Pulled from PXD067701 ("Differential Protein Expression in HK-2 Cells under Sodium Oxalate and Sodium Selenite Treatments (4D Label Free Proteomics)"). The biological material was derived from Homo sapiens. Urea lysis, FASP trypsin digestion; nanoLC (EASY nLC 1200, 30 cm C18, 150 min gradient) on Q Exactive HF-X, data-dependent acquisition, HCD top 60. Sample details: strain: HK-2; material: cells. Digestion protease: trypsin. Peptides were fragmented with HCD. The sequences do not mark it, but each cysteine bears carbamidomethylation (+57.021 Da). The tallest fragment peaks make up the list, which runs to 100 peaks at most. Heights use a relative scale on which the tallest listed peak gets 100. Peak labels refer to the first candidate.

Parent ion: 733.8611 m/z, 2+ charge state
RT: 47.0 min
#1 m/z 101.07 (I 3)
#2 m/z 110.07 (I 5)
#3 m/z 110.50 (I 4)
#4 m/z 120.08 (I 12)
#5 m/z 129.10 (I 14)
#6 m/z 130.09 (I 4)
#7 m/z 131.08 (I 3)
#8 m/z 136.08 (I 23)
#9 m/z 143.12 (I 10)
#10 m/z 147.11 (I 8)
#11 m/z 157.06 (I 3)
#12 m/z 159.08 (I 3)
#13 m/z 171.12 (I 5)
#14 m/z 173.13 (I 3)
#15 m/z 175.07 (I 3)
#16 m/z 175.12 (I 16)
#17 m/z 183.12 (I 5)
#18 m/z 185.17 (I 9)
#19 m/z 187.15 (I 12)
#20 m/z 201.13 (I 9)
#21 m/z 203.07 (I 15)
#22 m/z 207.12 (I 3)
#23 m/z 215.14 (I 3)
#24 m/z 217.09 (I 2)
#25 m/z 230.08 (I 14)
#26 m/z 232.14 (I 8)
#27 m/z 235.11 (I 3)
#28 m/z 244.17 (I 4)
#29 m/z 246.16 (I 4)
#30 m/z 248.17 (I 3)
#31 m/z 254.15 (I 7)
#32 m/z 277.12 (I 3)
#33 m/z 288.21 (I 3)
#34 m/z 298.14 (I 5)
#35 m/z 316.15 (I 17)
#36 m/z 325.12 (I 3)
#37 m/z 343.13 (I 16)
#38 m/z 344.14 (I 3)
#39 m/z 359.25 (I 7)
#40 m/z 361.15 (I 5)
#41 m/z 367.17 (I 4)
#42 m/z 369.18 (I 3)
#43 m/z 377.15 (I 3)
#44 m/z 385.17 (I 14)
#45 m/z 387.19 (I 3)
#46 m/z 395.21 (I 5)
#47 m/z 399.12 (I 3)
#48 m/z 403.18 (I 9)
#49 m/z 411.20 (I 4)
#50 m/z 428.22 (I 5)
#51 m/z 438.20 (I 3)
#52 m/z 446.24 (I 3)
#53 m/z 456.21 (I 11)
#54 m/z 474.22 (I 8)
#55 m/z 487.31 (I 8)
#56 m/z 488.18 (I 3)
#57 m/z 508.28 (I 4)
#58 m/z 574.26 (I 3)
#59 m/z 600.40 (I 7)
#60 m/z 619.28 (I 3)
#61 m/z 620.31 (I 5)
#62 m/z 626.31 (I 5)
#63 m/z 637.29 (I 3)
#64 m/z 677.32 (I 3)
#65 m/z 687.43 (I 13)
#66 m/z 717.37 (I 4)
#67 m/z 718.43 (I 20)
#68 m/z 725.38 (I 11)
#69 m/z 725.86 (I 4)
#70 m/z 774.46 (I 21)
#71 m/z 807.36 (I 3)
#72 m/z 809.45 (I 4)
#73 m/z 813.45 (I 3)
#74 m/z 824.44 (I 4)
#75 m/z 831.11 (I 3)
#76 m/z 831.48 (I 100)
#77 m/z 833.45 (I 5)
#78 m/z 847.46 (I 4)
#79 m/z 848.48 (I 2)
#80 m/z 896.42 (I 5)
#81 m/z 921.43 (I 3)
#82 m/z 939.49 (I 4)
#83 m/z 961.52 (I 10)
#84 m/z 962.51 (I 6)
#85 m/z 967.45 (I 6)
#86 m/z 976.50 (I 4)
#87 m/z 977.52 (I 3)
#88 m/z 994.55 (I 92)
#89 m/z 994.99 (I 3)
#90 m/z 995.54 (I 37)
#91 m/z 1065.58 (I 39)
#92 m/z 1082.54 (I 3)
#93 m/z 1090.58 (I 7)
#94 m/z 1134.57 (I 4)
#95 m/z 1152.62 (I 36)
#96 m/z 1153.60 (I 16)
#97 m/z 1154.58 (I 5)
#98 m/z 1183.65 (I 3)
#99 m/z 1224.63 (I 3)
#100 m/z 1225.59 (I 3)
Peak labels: 175.12: y1, 232.14: y2, 395.21: y3, 718.43: y6, 961.52: y8, 1090.58: y9, 230.08: b2, 377.15: b3, 488.18: b4-H2O, 120.08: imm F, 136.08: imm Y
Best candidate: DNFENEPILYGR [90%]
Mods: none
Formula: C65H95N17O22
Theoretical neutral mass: 1465.6838 Da
Precursor mass error: +16.3 ppm
Backbone bonds with an ion: 7 of 11
Specificity: one end was not made by the enzyme
Order taken from the database: D1-N2, N5-E6, P7-L9